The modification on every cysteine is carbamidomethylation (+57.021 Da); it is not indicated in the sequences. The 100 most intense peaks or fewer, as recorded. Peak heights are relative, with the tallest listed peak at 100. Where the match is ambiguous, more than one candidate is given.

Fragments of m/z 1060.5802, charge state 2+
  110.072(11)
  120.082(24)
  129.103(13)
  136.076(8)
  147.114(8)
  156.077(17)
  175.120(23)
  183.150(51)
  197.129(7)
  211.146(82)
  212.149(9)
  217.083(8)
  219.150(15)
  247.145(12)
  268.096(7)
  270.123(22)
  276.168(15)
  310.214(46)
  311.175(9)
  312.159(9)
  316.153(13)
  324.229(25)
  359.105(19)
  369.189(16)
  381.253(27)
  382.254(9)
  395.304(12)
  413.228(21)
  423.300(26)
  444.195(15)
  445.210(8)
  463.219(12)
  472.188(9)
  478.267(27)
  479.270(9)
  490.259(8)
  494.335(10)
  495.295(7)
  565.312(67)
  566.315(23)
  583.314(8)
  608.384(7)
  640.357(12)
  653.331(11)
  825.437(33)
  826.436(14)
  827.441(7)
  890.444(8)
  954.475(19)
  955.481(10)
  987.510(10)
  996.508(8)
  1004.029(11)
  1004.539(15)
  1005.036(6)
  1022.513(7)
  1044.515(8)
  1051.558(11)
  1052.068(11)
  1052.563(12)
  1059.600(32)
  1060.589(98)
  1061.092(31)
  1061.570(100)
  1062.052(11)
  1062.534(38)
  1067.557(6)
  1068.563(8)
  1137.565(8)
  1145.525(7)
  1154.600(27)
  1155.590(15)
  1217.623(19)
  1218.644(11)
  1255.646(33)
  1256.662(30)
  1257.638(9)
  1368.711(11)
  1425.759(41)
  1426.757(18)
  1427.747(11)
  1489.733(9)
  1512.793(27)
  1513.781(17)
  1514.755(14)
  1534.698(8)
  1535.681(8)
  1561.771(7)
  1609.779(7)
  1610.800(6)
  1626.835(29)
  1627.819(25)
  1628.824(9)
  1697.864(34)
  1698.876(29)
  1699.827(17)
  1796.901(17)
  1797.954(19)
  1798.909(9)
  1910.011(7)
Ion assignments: 110.07 = immonium H, 175.12 = y1, 183.15 = a2, 211.15 = b2, 212.15 = b2 M+1, 276.17 = y2, 310.21 = internal-PIV, 324.23 = b3, 381.25 = internal-PIVA, 382.25 = internal-PIVA M+1, 395.30 = a4, 413.23 = y3, 423.30 = b4, 494.34 = b5, 495.30 = internal-PIVAN, 608.38 = b6, 640.36 = y5, 825.44 = y7, 826.44 = y7 M+1, 827.44 = y7 M+2, 890.44 = y17-17^2+, 954.48 = y8, 955.48 = y8 M+1, 1004.03 = y19^2+, 1004.54 = y19^2+ M+1, 1005.04 = y19^2+ M+2, 1067.56 = y9, 1068.56 = y9 M+1, 1137.57 = y10-17, 1154.60 = y10, 1255.65 = y11, 1368.71 = y12, 1425.76 = y13, 1426.76 = y13 M+1, 1512.79 = y14, 1609.78 = y15-17, 1626.84 = y15, 1697.86 = y16, 1698.88 = y16 M+1, 1910.01 = y18
Leading candidate: IPIVANSGLTSLEGQNIHTR
Confidence: 98%
Formula: C91H154N28O30; Precursor mass error: +3.4 ppm; Share of listed intensity explained: 43%; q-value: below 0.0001; Residues whose order the peaks leave open: G14-Q15, N16-I17

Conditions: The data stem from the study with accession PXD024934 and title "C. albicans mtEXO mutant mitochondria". The sample comes from Candida albicans. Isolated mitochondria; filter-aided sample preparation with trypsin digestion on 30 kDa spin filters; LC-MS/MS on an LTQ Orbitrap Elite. Conditions of this sample: material: isolated mitochondria; extract: FASP trypsin digest. Proteolytic enzyme: trypsin. The instrument in this experiment was LTQ Orbitrap Elite; ions were fragmented by HCD.